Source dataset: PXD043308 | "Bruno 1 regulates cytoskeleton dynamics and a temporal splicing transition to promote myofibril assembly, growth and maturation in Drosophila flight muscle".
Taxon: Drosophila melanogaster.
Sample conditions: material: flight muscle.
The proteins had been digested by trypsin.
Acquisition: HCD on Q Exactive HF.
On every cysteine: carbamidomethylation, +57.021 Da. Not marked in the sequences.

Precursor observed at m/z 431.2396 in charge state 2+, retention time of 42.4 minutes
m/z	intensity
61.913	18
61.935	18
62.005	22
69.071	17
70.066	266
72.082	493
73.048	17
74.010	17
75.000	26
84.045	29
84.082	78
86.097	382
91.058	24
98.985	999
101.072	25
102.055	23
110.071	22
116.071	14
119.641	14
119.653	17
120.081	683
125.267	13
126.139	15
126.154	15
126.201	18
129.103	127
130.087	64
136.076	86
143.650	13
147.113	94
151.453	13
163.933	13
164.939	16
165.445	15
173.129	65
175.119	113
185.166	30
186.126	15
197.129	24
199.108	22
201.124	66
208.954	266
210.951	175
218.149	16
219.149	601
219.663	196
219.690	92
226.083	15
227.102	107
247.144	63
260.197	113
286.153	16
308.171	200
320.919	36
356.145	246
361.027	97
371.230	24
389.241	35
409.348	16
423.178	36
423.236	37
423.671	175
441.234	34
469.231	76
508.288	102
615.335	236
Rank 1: FVPEEIK
ID confidence: leaning
Measured neutral mass: 860.465 Da
Fragment matches: P immonium at 70.066, V immonium at 72.082, E-H2O immonium at 84.045, K-NH3 immonium at 84.082, L/I immonium at 86.097, E immonium at 102.055, F immonium at 120.081, y(1)-H2O at 129.103, y(1)-NH3 at 130.087, y(1) at 147.113, internal-VP at 197.129, internal-PE-CO at 199.108, a(2) at 219.149, internal-PE at 227.102, b(2) at 247.144, y(2) at 260.197, y(5)^2 at 308.171, internal-PEE at 356.145, y(3)-H2O at 371.230, y(3) at 389.241, internal-PEEI at 469.231, y(5) at 615.335